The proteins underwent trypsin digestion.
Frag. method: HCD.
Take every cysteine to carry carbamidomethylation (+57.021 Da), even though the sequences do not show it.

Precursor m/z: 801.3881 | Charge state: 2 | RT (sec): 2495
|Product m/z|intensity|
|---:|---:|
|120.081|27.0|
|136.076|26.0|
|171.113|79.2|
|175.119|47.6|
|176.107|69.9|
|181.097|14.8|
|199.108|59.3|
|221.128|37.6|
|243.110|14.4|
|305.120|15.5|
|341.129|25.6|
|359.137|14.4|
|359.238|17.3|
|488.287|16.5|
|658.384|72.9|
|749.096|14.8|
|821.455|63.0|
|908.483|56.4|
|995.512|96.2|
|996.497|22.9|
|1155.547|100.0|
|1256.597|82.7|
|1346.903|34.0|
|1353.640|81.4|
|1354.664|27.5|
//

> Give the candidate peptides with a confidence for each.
{"FTPTCSSYGIEALR": "99%"}

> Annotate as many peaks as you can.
{"120.081": "imm(F)", "136.076": "imm(Y)", "171.113": "internal-GI", "175.119": "y1", "181.097": "internal-TP-H2O", "199.108": "internal-TP", "221.128": "a2", "341.129": "internal-PTC-H2O", "359.137": "internal-PTC", "359.238": "y3", "488.287": "y4", "658.384": "y6", "821.455": "y7", "908.483": "y8", "995.512": "y9", "1155.547": "y10", "1256.597": "y11", "1353.640": "y12"}

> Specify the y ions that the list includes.
y1, y3, y4, y6, y7, y8, y9, y10, y11 and y12.